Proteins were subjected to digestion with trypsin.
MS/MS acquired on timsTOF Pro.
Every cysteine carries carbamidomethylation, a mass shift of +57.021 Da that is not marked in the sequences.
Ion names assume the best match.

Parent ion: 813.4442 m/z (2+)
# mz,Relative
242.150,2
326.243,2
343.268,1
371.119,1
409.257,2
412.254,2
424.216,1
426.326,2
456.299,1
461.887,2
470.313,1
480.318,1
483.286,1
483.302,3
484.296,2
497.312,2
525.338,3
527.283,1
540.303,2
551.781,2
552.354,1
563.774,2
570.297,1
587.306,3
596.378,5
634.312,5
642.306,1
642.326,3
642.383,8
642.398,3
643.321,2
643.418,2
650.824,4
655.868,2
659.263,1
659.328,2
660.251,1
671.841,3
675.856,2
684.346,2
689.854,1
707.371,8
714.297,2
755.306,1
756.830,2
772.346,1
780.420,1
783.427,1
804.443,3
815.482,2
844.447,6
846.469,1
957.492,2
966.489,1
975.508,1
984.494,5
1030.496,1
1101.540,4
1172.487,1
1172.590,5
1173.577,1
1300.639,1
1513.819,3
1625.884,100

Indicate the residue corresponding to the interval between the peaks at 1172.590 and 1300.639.
Gap: 128.049 | Match: glutamine (Q) | Residue mass: 128.059

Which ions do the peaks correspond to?
326.243 is b3, 412.254 is int(VIQA), 525.338 is b5, 596.378 is b6, 642.306 is y12-NH3++, 642.398 is y5, 650.824 is y12++, 707.371 is y13++, 804.443 is parent-H2O++, 844.447 is y7, 966.489 is b10-H2O, 984.494 is b10, 1101.540 is y10, 1172.590 is y11, 1300.639 is y12, 1625.884 is parent

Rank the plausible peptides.
IVIQAAGESDPERLK
Chance of being right: 0.99
Close rivals: nothing close

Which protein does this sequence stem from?
Protein translocase subunit SecD (secD, A0A0H3C9Q4), residues 189 to 203.

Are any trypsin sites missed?
1, located after R13.